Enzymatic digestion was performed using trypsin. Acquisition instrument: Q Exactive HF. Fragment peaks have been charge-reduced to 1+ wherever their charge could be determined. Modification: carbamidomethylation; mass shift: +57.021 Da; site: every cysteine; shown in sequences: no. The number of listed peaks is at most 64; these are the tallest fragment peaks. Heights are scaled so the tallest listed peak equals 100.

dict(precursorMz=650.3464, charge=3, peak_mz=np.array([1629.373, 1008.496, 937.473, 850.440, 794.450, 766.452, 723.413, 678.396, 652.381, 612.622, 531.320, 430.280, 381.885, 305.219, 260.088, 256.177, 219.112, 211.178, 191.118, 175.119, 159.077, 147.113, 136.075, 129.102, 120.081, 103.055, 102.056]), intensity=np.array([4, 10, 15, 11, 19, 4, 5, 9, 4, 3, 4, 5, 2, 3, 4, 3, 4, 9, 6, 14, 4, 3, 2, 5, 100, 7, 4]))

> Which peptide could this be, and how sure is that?
VRPAVEAAFASGDFTAALR
Match probability: 0.99

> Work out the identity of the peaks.
b2-NH3 2+ 120.081
b8 794.450
y9 937.473
y1 175.119
y8 850.440
y10 1008.496
y6 678.396
int(AF-CO) 191.118
y4 430.280
b7 723.413
b6 652.381
immonium E 102.056
int(AS) 159.077
int(SGD) 260.088
a8 766.452
int(AF) 219.112
y5 531.320
b2 256.177

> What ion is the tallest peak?
For m/z 120.081, the assignment is b2-NH3 2+: the first 2 residues (VR), charge 2+ after loss of ammonia.

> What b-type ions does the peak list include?
b2, b6, b7 and b8.